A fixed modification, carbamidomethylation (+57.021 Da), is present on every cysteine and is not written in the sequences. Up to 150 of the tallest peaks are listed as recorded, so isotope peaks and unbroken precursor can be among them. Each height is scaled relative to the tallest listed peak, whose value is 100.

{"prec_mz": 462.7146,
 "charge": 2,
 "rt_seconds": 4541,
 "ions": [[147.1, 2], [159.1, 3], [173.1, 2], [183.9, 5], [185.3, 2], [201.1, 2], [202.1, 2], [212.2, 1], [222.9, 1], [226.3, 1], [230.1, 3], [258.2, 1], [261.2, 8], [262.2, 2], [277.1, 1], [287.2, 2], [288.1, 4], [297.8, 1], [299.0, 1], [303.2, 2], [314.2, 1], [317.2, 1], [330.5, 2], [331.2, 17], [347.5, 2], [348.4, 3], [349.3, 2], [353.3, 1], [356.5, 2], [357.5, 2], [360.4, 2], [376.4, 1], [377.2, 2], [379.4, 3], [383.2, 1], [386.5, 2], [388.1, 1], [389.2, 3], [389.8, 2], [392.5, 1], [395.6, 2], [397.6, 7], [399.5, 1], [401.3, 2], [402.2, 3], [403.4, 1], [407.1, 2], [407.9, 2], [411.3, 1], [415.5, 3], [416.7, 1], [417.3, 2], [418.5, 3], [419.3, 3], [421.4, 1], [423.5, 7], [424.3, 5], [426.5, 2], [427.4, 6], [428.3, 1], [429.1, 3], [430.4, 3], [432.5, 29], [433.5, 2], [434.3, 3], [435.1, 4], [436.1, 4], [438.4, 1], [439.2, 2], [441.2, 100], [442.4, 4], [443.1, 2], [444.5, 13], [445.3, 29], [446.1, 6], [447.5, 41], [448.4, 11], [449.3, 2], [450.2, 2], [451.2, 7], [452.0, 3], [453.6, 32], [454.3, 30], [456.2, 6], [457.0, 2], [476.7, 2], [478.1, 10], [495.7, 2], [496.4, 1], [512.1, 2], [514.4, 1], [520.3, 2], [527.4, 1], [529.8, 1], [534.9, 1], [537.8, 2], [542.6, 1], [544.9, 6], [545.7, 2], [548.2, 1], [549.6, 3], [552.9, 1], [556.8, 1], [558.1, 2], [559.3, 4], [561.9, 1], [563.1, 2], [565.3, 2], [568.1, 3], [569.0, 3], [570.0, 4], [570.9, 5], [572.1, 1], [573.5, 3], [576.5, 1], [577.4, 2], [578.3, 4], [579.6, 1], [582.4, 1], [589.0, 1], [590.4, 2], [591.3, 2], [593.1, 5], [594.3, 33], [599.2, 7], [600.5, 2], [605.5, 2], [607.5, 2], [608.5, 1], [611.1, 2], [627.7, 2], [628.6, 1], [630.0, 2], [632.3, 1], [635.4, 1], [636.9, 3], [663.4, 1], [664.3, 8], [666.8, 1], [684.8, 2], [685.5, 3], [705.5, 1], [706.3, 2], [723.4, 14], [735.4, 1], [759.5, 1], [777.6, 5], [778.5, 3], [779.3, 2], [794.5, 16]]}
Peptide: (+43.01)-SAEFWNK, probability 90%
PTMs: carbamylation on the N-terminus | Chemical formula: C42H57N11O13 | Theoretical neutral mass: 923.4137 Da | Explained intensity: 28% | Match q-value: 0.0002 | Protein's organism: Bacillus subtilis | Precursor neutral mass: 923.415 Da | Order taken from the database: none
Peak annotations: 147.1 [y1], 159.1 [imm(W)], 261.2 [y2], 331.2 [b3], 447.5 [y3], 448.4 [y3+i], 453.6 [parent-H2O^2], 478.1 [b4], 594.3 [y4], 664.3 [b5], 723.4 [y5], 794.5 [y6]

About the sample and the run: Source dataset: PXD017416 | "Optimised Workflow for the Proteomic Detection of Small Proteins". The biological material was derived from Bacillus subtilis subsp. subtilis str. 168. Conditions of this sample: strain: 168 trp+; material: cells; extract: Lys-C digest; method: LTQ Orbitrap Elite, CID. Fragmentation method: CID. MS2 resolution: low (0.5 m/z tolerance).